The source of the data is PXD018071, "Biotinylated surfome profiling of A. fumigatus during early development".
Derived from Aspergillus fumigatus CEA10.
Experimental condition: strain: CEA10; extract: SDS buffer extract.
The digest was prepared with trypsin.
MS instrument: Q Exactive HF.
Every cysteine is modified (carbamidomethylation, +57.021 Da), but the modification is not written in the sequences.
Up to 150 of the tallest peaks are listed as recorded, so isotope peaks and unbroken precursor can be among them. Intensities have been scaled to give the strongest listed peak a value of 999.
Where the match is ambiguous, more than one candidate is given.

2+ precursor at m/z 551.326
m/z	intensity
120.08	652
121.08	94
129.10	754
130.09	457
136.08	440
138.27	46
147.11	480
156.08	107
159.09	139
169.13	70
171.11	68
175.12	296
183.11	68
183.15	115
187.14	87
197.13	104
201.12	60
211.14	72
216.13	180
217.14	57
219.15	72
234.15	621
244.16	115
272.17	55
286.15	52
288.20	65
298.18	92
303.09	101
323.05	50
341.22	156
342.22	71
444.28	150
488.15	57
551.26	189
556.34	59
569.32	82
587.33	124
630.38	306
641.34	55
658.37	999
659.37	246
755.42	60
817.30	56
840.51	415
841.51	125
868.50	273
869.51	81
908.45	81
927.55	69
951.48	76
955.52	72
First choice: RVIMSAPLSK
Confidence: 99%
Elemental formula: C48H88N14O13S
Monoisotopic mass: 1100.6376 Da
Cleavages seen: 5 of 9
Residues whose order the peaks leave open: R1-S5
Fragment assignments:
147.11: y1
234.15: y2
444.28: y4
587.33: b5
658.37: b6
755.42: b7
868.50: b8
955.52: b9
129.10: y1-18
130.09: y1-17
216.13: y2-18
927.55: y9-18
569.32: b5-18
641.34: b6-17
630.38: a6
840.51: a8
183.11: int(LS-18)
183.15: int(PL-28)
201.12: int(LS)
211.14: int(PL)
298.18: int(PLS)
217.14: y2-18 isotope
659.37: b6 isotope
841.51: a8 isotope
869.51: b8 isotope